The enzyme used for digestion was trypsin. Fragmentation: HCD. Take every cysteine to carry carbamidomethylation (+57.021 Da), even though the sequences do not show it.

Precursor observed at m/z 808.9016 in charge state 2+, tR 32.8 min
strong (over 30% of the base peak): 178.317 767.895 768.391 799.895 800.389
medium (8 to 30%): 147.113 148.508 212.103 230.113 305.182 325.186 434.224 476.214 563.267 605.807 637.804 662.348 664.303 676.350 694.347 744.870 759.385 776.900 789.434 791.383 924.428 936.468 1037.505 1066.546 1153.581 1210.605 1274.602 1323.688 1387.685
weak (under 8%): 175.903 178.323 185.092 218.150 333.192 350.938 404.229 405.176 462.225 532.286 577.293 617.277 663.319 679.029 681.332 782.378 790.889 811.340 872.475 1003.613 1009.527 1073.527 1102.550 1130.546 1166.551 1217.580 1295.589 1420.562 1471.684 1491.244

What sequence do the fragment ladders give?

A neutral mass of 1615.789 Da follows from the precursor at m/z 808.9016 with charge 2+.

Beginning at water plus a proton (19.018), read the y ions from the C-terminus:
y1 147.113: +128.095 = K
y2 218.150: +71.037 = A
y3 305.182: +87.032 = S
y4 434.224: +129.042 = E
y5 563.267: +129.043 = E
y6 676.350: +113.083 = L/I
y7 789.434: +113.084 = L/I
y8 936.468: +147.034 = M(+15.99)
y9 1073.527: +137.059 = H
y10 1130.546: +57.019 = G
y11 1217.580: +87.034 = S
y12 1274.602: +57.022 = G
y13 1387.685: +113.083 = L/I
Between the last y ion and the whole peptide (MH+): 229.11 = perhaps Q + T (order unknown)

The b-ion series, read from the N-terminus, with a start of 1.007 (one proton):
b2 230.113: +229.106 = perhaps Q + T (order unknown)
b? 681.332: +451.219 = a gap of unknown composition

So far the sequence reads [gap 229.106]LGSGHM(ox)LLEESAK, with masses in place of the unread parts. Mass does not tell L from I, so L stands for either.

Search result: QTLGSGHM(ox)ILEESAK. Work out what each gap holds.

Gap 229.106 -> QT (229.106)
Peptide mass: 1615.788 Da (calculated).

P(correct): 0.99
Assignments: y1+ (147.113), y2+ (218.150), y3+ (305.182), y4+ (434.224), y5+ (563.267), y6+ (676.350), y7+ (789.434), y8+ (936.468), y9+ (1073.527), y10+ (1130.546), y11+ (1217.580), y12+ (1274.602), y12++ (637.804), y13+ (1387.685), y13++ (694.347), y14++ (744.870), b2+ (230.113), b7+ (681.332), y8-CH4SO+ (872.475), y9-CH4SO+ (1009.527), y10-CH4SO+ (1066.546), y11-CH4SO+ (1153.581), y12-CH4SO+ (1210.605), y12-CH4SO++ (605.807), y13-CH4SO+ (1323.688), y13-CH4SO++ (662.348), b2-H2O+ (212.103), b3-H2O+ (325.186), b7-H2O+ (663.319), b7-NH3+ (664.303), b8-NH3+ (811.340), b9-NH3+ (924.428), b9-H2O++ (462.225), b10-NH3+ (1037.505), b11-NH3+ (1166.551), b12-NH3+ (1295.589), precursor-CH4SO++ (776.900), precursor-H2O++ (799.895), precursor-NH3++ (800.389)